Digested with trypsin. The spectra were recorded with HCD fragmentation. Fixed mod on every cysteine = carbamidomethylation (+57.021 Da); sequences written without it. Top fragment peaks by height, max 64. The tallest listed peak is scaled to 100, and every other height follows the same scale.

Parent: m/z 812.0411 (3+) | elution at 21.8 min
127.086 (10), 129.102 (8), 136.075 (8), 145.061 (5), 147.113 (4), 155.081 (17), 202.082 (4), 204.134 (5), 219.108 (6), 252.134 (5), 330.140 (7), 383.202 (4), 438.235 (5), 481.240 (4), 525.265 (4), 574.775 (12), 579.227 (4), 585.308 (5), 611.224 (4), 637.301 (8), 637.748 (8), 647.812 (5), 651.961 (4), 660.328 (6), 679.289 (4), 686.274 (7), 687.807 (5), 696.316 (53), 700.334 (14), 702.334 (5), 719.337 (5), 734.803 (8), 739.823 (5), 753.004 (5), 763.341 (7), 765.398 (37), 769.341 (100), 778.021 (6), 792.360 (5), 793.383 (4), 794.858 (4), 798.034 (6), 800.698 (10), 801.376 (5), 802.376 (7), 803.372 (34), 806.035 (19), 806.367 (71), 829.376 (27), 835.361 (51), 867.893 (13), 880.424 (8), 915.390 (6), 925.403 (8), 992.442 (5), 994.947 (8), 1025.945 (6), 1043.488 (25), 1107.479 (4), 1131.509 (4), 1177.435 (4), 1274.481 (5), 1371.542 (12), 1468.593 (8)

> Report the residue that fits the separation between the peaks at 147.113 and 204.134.
For a gap of 57.021, the match is glycine (G), with residue mass 57.021.

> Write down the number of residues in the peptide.
22 amino acid residues.

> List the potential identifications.
1. SGGQVRDEYRQDYDAGRGGYGK - 99%

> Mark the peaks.
769.341 -> b13-NH3++ | 806.367 -> p-NH3+++ | 696.316 -> b12++ | 835.361 -> b14++ | 765.398 -> y8+ | 803.372 -> y14++ | 829.376 -> b8+ | 1043.488 -> y10+ | 806.035 -> p-H2O+++ | 700.334 -> b7+ | 867.893 -> y15++ | 574.775 -> b10++ | 880.424 -> y9+ | 129.102 -> y1-H2O+ | 925.403 -> y16++ | 136.075 -> Imm-Y | 994.947 -> y17-NH3++ | 330.140 -> b4+ | 1025.945 -> b19-NH3++ | 687.807 -> b12-NH3++ | 204.134 -> y2+ | 992.442 -> b9+ | 145.061 -> b2+ | 585.308 -> b6+ | 202.082 -> b3+ | 481.240 -> y5+ | 383.202 -> y8++ | 1131.509 -> b10-NH3+ | 147.113 -> y1+ | 1107.479 -> b20-NH3++ | 794.858 -> y14-NH3++

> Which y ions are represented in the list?
y1, y2, y5, y8, y9, y10, y14, y15 and y16.